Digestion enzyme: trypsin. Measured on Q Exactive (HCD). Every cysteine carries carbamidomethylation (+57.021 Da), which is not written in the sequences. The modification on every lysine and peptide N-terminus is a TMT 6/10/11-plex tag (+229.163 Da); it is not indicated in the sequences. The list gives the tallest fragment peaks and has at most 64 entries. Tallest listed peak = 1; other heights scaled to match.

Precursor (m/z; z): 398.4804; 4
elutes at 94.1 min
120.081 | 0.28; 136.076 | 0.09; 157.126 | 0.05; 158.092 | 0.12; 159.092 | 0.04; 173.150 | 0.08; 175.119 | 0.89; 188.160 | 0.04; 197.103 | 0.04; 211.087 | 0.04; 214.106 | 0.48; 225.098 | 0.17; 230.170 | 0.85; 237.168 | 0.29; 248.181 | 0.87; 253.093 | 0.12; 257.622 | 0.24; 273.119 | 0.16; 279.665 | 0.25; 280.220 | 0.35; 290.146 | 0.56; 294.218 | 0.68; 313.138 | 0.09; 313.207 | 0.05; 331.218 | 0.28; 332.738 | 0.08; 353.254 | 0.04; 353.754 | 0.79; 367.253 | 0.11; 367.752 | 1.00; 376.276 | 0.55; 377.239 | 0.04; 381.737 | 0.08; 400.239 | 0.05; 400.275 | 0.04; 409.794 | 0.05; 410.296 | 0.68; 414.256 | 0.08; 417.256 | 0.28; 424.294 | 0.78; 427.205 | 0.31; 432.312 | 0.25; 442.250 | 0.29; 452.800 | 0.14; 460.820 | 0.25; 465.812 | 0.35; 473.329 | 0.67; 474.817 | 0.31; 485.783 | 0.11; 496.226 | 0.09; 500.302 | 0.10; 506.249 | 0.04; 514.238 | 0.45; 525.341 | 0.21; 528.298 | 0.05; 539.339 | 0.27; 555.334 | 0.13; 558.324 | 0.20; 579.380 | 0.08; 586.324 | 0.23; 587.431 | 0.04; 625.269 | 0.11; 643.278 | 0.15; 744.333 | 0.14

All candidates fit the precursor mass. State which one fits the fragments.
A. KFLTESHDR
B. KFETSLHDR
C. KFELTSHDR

A = KFLTESHDR. Matches among the b and y ions: 14 for A, 7 for B and 10 for C.

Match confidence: 99%
Peak assignments: 120.081 (immonium F); 158.092 (y1-NH3); 175.119 (y1); 197.103 (int SH-CO); 214.106 (y3++); 225.098 (int SH); 230.170 (whole tag); 253.093 (int HD); 257.622 (y4++); 273.119 (y2-NH3); 290.146 (y2); 294.218 (b1++); 313.138 (y5-H2O++); 367.752 (b2++); 424.294 (b3++); 427.205 (y3); 465.812 (b4-H2O++); 474.817 (b4++); 496.226 (y4-H2O); 514.238 (y4); 539.339 (b5++); 587.431 (b1); 625.269 (y5-H2O); 643.278 (y5); 744.333 (y6)